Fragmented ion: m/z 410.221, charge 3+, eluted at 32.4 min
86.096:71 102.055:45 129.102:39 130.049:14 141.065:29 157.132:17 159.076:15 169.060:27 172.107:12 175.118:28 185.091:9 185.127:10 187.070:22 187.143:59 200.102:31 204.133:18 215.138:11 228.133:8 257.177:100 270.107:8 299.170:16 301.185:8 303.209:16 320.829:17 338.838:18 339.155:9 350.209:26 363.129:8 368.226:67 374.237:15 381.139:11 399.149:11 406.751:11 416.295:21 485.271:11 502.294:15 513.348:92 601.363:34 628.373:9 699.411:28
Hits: {"EGETIADPLKR": 0.99}
Elemental formula: C52H89N15O19 | Bonds covered: 8 of 10 | Protein match: General secretion pathway protein F (gspF, A0A0K2GC48) | Taxon: Nitrospira moscoviensis | Neutral mass: 1227.641 Da | Order not shown by the fragments: E1-G2, E3-T4
Peaks accounted for: 86.10 -> imm L/I; 102.06 -> a(1); 157.13 -> internal IA-CO; 159.08 -> a(2); 169.06 -> b(2)-H2O; 175.12 -> y(1); 185.13 -> internal IA; 187.07 -> b(2); 187.14 -> internal TI-CO; 215.14 -> internal TI; 257.18 -> y(4)^2+; 303.21 -> y(2); 350.21 -> y(6)^2+; 399.15 -> b(4)-H2O; 406.75 -> y(7)^2+; 416.30 -> y(3); 513.35 -> y(4); 628.37 -> y(5); 699.41 -> y(6)

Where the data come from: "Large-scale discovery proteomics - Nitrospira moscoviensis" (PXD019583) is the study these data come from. Organism of origin: Nitrospira moscoviensis. The sample: run type: fraction series; strain: M-1; genome: NZ_CP011801.1; material: cells; medium: NOB mineral salts medium with nitrite; setting: membrane bioreactor, steady state; extract: soluble protein fraction, high pH reversed-phase fractionated; fraction: high pH fraction 2. Digestion: trypsin. MS instrument: Q Exactive.